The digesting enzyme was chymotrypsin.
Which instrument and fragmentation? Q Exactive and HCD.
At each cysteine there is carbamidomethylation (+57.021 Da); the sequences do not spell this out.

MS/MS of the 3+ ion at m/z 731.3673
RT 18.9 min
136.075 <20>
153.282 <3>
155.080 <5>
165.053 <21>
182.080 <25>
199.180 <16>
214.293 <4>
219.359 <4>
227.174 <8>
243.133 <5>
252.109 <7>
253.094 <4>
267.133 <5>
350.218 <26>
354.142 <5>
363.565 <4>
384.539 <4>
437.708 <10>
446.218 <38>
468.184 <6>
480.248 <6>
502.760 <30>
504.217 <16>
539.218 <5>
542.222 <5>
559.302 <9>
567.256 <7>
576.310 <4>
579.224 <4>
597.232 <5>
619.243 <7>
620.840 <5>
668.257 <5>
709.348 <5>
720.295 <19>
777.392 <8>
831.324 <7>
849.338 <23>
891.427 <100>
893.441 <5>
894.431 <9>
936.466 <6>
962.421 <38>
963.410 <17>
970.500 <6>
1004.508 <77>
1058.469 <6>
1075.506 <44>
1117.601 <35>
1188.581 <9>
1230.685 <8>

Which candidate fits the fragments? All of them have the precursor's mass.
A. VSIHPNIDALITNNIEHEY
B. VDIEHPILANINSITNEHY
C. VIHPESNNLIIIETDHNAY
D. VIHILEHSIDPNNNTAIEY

Result: C, VIHPESNNLIIIETDHNAY. Counting the matched b and y ions gives 1 for A, 1 for B, 19 for C and 2 for D.

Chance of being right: 0.99
Fragment ions: 136.075 -> Imm-Y, 182.080 -> y1, 199.180 -> LI-CO internal, 227.174 -> LI internal, 243.133 -> IE internal, 252.109 -> HN internal, 253.094 -> DH internal, 350.218 -> b3, 354.142 -> TDH internal, 437.708 -> b8-NH3++, 446.218 -> b8++, 468.184 -> TDHN internal, 502.760 -> b9++, 504.217 -> y4, 542.222 -> PESNN internal, 559.302 -> b10++, 576.310 -> b5, 619.243 -> y5, 720.295 -> y6, 777.392 -> b7, 831.324 -> y7-H2O, 849.338 -> y7, 891.427 -> b8, 962.421 -> y8, 970.500 -> b17++, 1004.508 -> b9, 1058.469 -> y9-NH3, 1075.506 -> y9, 1117.601 -> b10, 1188.581 -> y10, 1230.685 -> b11